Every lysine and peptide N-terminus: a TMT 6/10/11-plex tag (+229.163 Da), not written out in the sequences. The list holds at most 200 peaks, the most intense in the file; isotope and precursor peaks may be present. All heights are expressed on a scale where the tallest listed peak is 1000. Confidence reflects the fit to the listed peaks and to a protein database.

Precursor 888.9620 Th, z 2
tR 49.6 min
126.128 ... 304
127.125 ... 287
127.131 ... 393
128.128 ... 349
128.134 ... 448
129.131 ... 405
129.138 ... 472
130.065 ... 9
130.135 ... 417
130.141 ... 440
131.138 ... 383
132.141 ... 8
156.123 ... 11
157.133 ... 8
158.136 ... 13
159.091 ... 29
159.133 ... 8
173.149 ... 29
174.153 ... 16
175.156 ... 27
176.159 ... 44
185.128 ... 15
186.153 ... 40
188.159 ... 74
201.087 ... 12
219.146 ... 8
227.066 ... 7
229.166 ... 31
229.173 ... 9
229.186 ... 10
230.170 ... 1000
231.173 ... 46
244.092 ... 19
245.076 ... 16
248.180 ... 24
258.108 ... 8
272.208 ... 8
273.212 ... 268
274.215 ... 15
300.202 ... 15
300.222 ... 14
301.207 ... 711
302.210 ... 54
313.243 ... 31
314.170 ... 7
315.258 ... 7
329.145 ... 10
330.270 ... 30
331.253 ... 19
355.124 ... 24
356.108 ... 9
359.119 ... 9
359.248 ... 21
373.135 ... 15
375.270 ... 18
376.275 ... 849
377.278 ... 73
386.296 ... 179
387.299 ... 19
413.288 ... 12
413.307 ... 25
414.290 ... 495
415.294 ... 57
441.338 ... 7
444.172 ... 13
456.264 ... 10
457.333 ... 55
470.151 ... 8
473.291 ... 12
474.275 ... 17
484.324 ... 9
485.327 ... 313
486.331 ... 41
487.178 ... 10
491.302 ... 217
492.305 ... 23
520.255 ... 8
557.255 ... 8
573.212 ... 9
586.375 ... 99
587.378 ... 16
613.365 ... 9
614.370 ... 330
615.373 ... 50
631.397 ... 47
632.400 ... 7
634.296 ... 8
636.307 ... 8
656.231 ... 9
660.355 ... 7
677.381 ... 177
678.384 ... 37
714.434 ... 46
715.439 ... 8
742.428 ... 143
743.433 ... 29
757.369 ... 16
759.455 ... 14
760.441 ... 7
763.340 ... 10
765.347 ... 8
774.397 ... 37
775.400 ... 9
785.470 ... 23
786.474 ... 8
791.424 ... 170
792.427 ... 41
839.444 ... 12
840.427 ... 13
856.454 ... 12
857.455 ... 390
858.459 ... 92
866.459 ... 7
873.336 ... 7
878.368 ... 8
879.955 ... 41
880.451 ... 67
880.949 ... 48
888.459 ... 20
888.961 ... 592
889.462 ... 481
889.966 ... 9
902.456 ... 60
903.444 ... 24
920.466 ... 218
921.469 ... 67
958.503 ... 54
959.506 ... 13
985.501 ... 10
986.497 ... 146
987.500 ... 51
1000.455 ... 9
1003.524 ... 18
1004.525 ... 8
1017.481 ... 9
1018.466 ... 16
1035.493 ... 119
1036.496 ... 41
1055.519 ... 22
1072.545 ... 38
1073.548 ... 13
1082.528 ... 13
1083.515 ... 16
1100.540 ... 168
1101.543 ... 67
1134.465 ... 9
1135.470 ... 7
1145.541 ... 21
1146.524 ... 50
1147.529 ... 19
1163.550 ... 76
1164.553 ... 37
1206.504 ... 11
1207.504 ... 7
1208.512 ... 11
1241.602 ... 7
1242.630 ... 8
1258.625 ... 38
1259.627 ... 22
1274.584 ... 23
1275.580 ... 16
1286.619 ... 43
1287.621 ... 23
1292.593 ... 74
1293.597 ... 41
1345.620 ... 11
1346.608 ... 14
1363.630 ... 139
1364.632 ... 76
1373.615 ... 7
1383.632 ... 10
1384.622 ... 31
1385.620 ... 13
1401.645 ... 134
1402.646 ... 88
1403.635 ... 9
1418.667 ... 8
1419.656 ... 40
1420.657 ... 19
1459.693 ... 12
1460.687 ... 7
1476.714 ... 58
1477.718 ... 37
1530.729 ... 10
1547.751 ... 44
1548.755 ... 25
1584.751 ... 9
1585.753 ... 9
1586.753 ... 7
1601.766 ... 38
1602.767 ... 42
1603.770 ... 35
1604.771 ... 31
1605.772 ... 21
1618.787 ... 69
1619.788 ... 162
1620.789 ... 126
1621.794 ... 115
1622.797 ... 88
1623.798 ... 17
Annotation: 126.128 -> tag reporter, 127.125 -> tag reporter, 127.131 -> tag reporter, 128.128 -> tag reporter, 128.134 -> tag reporter, 129.131 -> tag reporter, 129.138 -> tag reporter, 130.135 -> tag reporter, 130.141 -> tag reporter, 131.138 -> tag reporter, 132.141 -> tag reporter isotope, 157.133 -> int IA-28, 159.091 -> imm(W), 185.128 -> int IA, 201.087 -> int AE, 227.066 -> int DE-18, 230.170 -> intact tag, 231.173 -> intact tag isotope, 244.092 -> int QD, 245.076 -> int DE, 258.108 -> int EQ, 273.212 -> a1, 274.215 -> a1 isotope, 301.207 -> b1, 302.210 -> b1 isotope, 314.170 -> int IAE, 329.145 -> int AEQ, 355.124 -> int EQD-18, 359.119 -> int DEN, 359.248 -> y1-17, 373.135 -> int EQD, 376.275 -> y1, 377.278 -> y1 isotope, 386.296 -> a2, 387.299 -> a2 isotope, 414.290 -> b2, 415.294 -> b2 isotope, 444.172 -> int AEQD, 457.333 -> a3, 473.291 -> y2-18, 474.275 -> y2-17, 485.327 -> b3, 486.331 -> b3 isotope, 487.178 -> int QDEN, 491.302 -> y2, 492.305 -> y2 isotope, 586.375 -> a4, 587.378 -> a4 isotope, 614.370 -> b4, 615.373 -> b4 isotope, 660.355 -> y3-17, 677.381 -> y3, 678.384 -> y3 isotope, 714.434 -> a5, 715.439 -> a5 isotope, 742.428 -> b5, 743.433 -> b5 isotope, 774.397 -> y4-17, 775.400 -> y4-17 isotope, 791.424 -> y4, 792.427 -> y4 isotope, 839.444 -> b6-18, 840.427 -> b6-17, 857.455 -> b6, 858.459 -> b6 isotope, 879.955 -> precursor-18^2, 880.451 -> precursor-17^2, 880.949 -> precursor-17^2 isotope, 888.961 -> precursor^2, 889.462 -> precursor^2 isotope, 889.966 -> precursor^2 2nd isotope, 902.456 -> y5-18, 903.444 -> y5-17, 920.466 -> y5, 921.469 -> y5 isotope, 958.503 -> a7, 959.506 -> a7 isotope, 986.497 -> b7, 987.500 -> b7 isotope, 1017.481 -> y6-18, 1018.466 -> y6-17, 1035.493 -> y6, 1036.496 -> y6 isotope, 1072.545 -> a8, 1073.548 -> a8 isotope, 1082.528 -> b8-18, 1083.515 -> b8-17, 1100.540 -> b8, 1101.543 -> b8 isotope, 1145.541 -> y7-18, 1146.524 -> y7-17, 1147.529 -> y7-17 isotope, 1163.550 -> y7, 1164.553 -> y7 isotope, 1258.625 -> a9, 1259.627 -> a9 isotope, 1274.584 -> y8-18, 1275.580 -> y8-18 isotope, 1286.619 -> b9, 1287.621 -> b9 isotope, 1292.593 -> y8, 1293.597 -> y8 isotope, 1345.620 -> y9-18, 1346.608 -> y9-17, 1363.630 -> y9, 1364.632 -> y9 isotope, 1383.632 -> b10-18, 1384.622 -> b10-17, 1385.620 -> b10-17 isotope, 1401.645 -> b10, 1402.646 -> b10 isotope, 1459.693 -> y10-17, 1460.687 -> y10-17 isotope, 1476.714 -> y10, 1477.718 -> y10 isotope
Top hit: AIAEQDENWDK 0.99
Matched intensity: 88%; Cleavages seen: 10 of 10; Measured neutral mass: 1775.909 Da

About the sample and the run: The material is from Drosophila melanogaster. Thoraces (50 per sample) homogenised in 8 M urea, LysC/trypsin digestion, TMT 10-plex labelling, pooled, basic pH reverse-phase fractionation, acidic pH C18 nanoLC-MS/MS on Orbitrap Fusion, data-dependent HCD. The sample: run type: fraction series; strain: w1118; material: thorax (skeletal muscle), male; mixed conditions: age 1 week and 8 weeks; fraction: 1. Proteolysis was carried out with trypsin. MS/MS on Orbitrap Fusion, fragmentation by HCD.